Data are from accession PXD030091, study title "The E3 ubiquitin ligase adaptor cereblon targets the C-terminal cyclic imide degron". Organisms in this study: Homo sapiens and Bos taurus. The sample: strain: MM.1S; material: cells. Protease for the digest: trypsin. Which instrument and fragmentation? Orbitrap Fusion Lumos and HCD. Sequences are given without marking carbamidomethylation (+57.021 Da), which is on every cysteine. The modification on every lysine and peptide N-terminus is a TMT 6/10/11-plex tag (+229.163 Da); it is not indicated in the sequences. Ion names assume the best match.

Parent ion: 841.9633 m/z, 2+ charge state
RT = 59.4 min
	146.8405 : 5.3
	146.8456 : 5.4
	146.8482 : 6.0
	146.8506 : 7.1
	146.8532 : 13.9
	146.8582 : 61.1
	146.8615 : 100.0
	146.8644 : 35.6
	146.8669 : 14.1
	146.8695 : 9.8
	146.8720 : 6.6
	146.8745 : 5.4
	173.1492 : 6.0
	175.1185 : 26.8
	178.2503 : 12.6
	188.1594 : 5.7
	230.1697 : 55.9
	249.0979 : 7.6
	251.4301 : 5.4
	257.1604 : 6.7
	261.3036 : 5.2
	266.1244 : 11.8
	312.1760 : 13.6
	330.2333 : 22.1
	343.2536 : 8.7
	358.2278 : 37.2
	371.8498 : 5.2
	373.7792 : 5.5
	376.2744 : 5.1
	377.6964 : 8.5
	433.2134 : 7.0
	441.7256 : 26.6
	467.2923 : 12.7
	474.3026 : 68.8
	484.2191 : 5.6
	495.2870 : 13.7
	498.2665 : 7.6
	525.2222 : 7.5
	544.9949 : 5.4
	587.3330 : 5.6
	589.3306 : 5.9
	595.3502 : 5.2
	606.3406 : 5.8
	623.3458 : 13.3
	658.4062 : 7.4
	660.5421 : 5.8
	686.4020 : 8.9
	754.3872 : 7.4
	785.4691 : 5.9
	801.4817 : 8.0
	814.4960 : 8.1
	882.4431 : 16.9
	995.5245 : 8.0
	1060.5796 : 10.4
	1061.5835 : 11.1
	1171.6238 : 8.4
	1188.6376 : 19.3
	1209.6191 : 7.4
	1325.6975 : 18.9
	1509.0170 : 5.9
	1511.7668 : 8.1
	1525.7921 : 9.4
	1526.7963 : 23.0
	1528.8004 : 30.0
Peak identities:
- 175.1185: y1
- 474.3026: y4
- 589.3306: y5
- 801.4817: y7
- 1060.5796: y9
- 1188.6376: y10
- 1325.6975: y11
- 358.2278: b1
- 495.2870: b2
- 623.3458: b3
- 754.3872: b4
- 882.4431: b5
- 995.5245: b6
- 498.2665: b6 2+
- 1209.6191: b8
- 257.1604: y2-NH3
- 330.2333: a1
- 467.2923: a2
- 595.3502: a3
- 525.2222: HQMQ internal
- 230.1697: tag ion
- 1061.5835: y9 iso1
Candidate: QHQMQLVDSIVR
ID confidence: very strong, 99%
Alternative assignments: none in contention
Modifications: only the fixed ones
Elemental formula: C69[13C]4H124N21[15N]O21S
Monoisotopic mass: 1681.9137 Da
Bond coverage: 9 of 11
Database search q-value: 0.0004
Measured neutral mass: 1681.912 Da